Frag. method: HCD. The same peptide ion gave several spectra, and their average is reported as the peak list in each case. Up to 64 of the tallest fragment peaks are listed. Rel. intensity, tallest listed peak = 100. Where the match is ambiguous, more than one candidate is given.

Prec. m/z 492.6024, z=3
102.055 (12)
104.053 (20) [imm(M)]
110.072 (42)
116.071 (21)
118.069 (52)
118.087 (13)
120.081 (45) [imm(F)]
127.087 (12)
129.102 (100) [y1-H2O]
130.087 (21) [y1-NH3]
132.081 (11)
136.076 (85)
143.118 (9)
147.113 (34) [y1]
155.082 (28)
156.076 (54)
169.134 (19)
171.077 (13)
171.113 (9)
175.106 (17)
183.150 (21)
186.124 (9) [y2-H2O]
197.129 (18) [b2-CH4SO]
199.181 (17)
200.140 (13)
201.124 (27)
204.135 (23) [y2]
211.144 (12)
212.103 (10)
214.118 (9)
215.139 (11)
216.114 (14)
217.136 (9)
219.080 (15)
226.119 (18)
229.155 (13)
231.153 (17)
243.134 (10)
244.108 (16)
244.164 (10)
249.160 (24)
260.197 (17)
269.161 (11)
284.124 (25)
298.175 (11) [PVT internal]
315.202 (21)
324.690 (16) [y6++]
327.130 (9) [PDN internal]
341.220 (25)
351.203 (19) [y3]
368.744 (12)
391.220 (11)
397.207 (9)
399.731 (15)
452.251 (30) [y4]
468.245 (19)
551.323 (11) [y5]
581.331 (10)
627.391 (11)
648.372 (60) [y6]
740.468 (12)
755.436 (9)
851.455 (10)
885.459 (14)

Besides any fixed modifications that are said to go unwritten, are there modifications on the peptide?
Yes: oxidation on M1.

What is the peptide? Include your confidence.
{"M[Oxidation]LKPDNLPVTFGK": 0.98}

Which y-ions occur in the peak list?
y1, y2, y3, y4, y5 and y6.

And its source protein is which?
ADP-ribose pyrophosphatase (nudF, Q93K97), residues 1 to 13.

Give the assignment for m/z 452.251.
The ion y4 accounts for m/z 452.251: the last 4 residues (TFGK), charge 1+.